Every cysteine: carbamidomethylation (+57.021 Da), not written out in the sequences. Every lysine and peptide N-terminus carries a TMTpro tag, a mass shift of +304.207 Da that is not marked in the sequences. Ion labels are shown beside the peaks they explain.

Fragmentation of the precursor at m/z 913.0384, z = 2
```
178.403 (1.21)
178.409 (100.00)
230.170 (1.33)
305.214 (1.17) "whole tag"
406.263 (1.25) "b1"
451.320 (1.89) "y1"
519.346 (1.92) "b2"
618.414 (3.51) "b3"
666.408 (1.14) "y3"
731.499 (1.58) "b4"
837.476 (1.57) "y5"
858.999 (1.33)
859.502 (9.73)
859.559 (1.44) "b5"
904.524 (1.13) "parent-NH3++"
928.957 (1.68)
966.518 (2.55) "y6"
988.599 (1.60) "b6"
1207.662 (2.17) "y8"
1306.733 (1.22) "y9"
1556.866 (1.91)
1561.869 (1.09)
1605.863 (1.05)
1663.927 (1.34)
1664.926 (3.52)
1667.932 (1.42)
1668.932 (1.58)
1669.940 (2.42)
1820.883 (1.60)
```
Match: TIVLQEGNSQK (good, 90%)
Mods: only the fixed ones; Elemental formula: C67[13C]14H139N17[15N]4O25; Share of listed intensity explained: 16%; Protein: Kinetochore protein Nuf2 (NUF2, Q9BZD4); Position in protein: 202-212; Taxon: Homo sapiens; Residues whose order the peaks leave open: G7-N8, S9-Q10

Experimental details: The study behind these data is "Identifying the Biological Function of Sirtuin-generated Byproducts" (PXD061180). The material is from Homo sapiens. Sample conditions: strain: HCT116; material: cell lysate; extract: soluble fraction after 48-58 °C heat gradient; multiplexed treatments: water control, O-acetyl-ADP-ribose, ADP-ribose, nicotinamide, NAD, AMP (1 mM each). Digestion: trypsin. The measurements used Orbitrap Fusion Lumos as the mass spectrometer and HCD for fragmentation.